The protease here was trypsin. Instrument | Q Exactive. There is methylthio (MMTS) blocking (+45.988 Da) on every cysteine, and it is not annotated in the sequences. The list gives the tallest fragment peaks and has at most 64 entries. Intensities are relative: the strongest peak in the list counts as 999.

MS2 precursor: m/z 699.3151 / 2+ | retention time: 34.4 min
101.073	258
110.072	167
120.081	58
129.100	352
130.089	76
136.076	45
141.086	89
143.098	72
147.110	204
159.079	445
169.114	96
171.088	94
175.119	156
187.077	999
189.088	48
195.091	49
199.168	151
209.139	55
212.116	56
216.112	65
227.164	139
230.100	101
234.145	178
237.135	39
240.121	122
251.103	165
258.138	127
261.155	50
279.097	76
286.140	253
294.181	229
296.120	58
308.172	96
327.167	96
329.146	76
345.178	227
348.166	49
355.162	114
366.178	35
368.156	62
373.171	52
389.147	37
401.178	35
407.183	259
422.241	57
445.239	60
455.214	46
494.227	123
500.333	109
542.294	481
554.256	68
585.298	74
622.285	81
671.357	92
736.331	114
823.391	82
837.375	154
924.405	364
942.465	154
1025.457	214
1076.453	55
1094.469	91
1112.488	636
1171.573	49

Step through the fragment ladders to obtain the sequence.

Neutral precursor mass: 1396.616 Da, from m/z 699.3151 at charge 2+.

y series | from C-terminus | start H2O + H+ (19.018):
y1 147.110: +128.092 = K
y2 234.145: +87.035 = S
y4 494.227: +260.082 = possibly E + M
y5 622.285: +128.058 = Q
y6 736.331: +114.046 = N
y7 837.375: +101.044 = T
y8 924.405: +87.030 = S
y9 1025.457: +101.052 = T
y10 1112.488: +87.031 = S
Last y ion to MH+: 285.13 = possibly E + R, or V + W

Series: b; read from: N-terminus; start: a proton (1.007):
b 286.140: +285.133 = possibly E + R, or V + W
b 373.171: +87.031 = S

Together the steps give [gap 285.133]STSTNQ[gap 260.082]SK, with each open stretch written as its mass.

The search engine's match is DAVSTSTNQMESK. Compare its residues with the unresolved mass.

The gap of 285.133 is DAV, calculated 285.132.
The gap of 260.082 is ME, calculated 260.083.
Peptide mass: 1396.614 Da (calculated).

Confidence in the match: secure
Peak labels: 147.110: y1+, 234.145: y2+, 494.227: y4+, 622.285: y5+, 736.331: y6+, 837.375: y7+, 924.405: y8+, 1025.457: y9+, 1112.488: y10+, 286.140: b3+, 373.171: b4+, 345.178: y3-H2O+, 1094.469: y10-H2O+, 355.162: b4-H2O+, 159.079: a2+, 389.147: internal QME